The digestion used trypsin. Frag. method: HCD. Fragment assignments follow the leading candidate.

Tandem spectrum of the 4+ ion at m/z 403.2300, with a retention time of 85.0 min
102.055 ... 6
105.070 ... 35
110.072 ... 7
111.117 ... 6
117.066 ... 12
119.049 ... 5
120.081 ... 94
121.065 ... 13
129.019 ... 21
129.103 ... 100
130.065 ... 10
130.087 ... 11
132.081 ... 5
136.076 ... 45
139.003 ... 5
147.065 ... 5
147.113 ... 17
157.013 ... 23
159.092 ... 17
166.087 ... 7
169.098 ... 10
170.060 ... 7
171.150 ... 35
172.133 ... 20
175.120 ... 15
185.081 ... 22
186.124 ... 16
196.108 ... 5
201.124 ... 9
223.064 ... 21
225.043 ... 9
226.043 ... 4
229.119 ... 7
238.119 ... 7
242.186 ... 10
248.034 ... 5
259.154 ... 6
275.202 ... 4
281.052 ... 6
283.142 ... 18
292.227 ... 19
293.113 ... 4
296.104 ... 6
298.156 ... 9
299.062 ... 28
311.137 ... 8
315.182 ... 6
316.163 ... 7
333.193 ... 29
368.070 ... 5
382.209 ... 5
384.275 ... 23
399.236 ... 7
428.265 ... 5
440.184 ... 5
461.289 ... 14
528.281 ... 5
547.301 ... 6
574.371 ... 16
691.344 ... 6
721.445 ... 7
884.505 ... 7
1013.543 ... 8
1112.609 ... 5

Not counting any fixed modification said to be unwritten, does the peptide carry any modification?
Negative.

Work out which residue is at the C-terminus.
Lysine (K)

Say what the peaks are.
y(1) 147.113 | y(2) 333.193 | y(3) 461.289 | y(4) 574.371 | y(5) 721.445 | y(6) 884.505 | y(7) 1013.543 | y(8) 1112.609 | y(1)-H2O 129.103 | y(1)-NH3 130.087 | y(2)-H2O 315.182 | y(2)-NH3 316.163 | a(2) 171.150 | internal VNGK 399.236 | internal LKW 428.265 | internal EYF 440.184 | imm(E) 102.055 | imm(F) 120.081 | imm(Y) 136.076 | imm(W) 159.092

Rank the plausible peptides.
VVNGKVEYFLKWK, 0.90

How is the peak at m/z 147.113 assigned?
The identity of the m/z 147.113 peak is y(1): the last residue (K), charge 1+.

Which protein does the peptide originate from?
Chromobox protein homolog 3 (CBX3, Q13185), residues 40 to 52.